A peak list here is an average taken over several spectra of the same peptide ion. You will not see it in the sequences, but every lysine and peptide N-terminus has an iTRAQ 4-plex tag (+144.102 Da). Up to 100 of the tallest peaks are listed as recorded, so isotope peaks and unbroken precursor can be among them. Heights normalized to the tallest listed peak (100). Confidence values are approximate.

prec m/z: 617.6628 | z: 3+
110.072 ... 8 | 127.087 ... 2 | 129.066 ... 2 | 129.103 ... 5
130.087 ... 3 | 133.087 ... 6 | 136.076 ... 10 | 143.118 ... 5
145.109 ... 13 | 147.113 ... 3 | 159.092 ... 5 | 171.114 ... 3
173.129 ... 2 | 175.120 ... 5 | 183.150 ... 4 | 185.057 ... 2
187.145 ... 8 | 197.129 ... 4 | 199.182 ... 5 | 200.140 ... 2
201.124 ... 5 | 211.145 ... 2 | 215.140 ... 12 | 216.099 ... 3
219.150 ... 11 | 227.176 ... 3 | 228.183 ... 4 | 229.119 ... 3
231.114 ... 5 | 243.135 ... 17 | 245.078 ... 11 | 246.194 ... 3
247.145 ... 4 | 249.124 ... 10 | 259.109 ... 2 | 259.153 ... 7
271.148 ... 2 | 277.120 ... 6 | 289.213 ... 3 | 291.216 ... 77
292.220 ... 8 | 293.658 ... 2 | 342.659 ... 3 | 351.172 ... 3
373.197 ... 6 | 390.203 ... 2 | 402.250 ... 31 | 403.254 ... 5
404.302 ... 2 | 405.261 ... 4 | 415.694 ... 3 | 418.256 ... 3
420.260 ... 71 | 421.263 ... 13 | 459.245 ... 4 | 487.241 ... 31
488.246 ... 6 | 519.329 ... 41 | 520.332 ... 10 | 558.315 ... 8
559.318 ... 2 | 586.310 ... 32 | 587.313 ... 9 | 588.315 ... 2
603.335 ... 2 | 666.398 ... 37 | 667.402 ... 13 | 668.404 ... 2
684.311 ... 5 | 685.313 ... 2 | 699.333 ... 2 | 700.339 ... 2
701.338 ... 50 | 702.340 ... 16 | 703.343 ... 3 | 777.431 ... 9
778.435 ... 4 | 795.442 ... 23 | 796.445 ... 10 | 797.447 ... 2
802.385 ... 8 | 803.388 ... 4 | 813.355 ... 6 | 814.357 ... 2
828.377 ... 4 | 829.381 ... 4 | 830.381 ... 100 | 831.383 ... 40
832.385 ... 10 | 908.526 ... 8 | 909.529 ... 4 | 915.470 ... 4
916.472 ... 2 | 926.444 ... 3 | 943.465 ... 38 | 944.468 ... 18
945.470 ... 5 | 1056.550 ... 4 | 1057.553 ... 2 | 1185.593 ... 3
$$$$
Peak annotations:
y1 +K: 291.216
y2 +E: 420.260
y3 +V: 519.329
y4 +F: 666.398
y5 +E: 795.442
y6 +I: 908.526
b1 +N: 259.153
b2 +N: 373.197
b3 +N: 487.241
b4 +V: 586.310
b5 +D: 701.338
b6 +E: 830.381
b7 +I: 943.465
b8 +I: 1056.550
b9 +E: 1185.593
y2-H2O: 402.250
y5-H2O: 777.431
b5-NH3: 684.311
b6-NH3: 813.355
b7-NH3: 926.444
a3: 459.245
a4: 558.315
a6: 802.385
a7: 915.470
int. II-CO: 199.182
int. VE-CO: 201.124
int. EI-CO: 215.140
int. FV-CO: 219.150
int. II: 227.176
int. VE: 229.119
int. EI: 243.135
int. DE: 245.078
int. FV: 247.145
int. EF-CO: 249.124
int. EF-H2O: 259.109
int. EF: 277.120
int. IEF: 390.203
tag ion: 145.109
y1 iso1: 292.220
y2-H2O iso1: 403.254
y2 iso1: 421.263
b3 iso1: 488.246
y3 iso1: 520.332
a4 iso1: 559.318
b4 iso1: 587.313
b4 iso2: 588.315
y4 iso1: 667.402
y4 iso2: 668.404
b5-NH3 iso1: 685.313
b5 iso1: 702.340
b5 iso2: 703.343
y5-H2O iso1: 778.435
y5 iso1: 796.445
y5 iso2: 797.447
a6 iso1: 803.388
b6-NH3 iso1: 814.357
b6 iso1: 831.383
b6 iso2: 832.385
y6 iso1: 909.529
a7 iso1: 916.472
b7 iso1: 944.468
b7 iso2: 945.470
b8 iso1: 1057.553
Candidate: NNNVDEIIEFVEK
Confidence in the match: high
Modified residues: only the fixed ones | Theoretical neutral mass: 1849.9665 Da | Stretches of unproven order: none

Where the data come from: Sample: Plasmodium falciparum. Fragmentation mode: HCD.